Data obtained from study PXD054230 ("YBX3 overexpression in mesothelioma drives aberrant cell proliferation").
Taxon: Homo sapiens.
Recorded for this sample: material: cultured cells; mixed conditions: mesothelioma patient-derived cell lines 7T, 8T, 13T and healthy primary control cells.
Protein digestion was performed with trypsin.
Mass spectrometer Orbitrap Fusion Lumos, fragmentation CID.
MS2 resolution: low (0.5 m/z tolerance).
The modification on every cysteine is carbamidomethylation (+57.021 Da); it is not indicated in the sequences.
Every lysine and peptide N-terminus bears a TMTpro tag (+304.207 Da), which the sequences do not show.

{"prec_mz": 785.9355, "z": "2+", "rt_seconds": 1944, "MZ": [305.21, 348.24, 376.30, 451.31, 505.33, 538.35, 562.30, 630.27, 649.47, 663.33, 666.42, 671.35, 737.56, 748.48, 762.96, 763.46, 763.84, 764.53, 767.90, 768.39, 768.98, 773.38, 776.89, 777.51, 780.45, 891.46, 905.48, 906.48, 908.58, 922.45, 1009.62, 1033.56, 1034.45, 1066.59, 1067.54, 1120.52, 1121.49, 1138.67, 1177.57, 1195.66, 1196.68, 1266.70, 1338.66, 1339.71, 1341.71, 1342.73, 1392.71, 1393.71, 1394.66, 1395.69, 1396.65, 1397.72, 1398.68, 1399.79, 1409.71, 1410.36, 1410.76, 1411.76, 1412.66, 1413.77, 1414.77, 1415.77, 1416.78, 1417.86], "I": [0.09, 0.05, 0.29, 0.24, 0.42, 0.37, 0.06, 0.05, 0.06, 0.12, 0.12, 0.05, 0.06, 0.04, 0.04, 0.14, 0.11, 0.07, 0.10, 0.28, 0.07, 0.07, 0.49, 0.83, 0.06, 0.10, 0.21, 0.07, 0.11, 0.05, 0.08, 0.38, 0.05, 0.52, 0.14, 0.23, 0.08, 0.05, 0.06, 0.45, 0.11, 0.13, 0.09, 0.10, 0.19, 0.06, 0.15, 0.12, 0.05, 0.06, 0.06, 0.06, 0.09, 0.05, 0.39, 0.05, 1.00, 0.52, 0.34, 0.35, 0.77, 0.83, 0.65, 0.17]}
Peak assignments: 1066.59 y7, 776.89 parent-H2O++, 1195.66 y8, 505.33 b2, 1033.56 b7, 538.35 y2, 376.30 b1, 451.31 y1, 1120.52 b8, 905.48 b6, 763.46 y4-NH3 or a5, 1067.54 y7 M+1, 666.42 y3, 663.33 b4, 908.58 y5, 1196.68 y8 M+1, 891.46 y5-NH3, 1009.62 y6, 1121.49 b8 M+1, 773.38 b5-H2O, 906.48 b6 M+1, 649.47 y3-NH3, 1177.57 y8-H2O, 562.30 b3, 780.45 y4, 348.24 a1, 1034.45 b7 M+1
Top hit: AEGTQNQSK, 0.99
Modifications: only the fixed ones | Chemical formula: C53[13C]14H113N15[15N]4O23 | Monoisotopic mass: 1569.8608 Da | Mass error: -2.8 ppm | From protein: Ribosome-binding protein 1 (RRBP1, Q9P2E9) | Taxon: Homo sapiens | Measured neutral mass: 1569.856 Da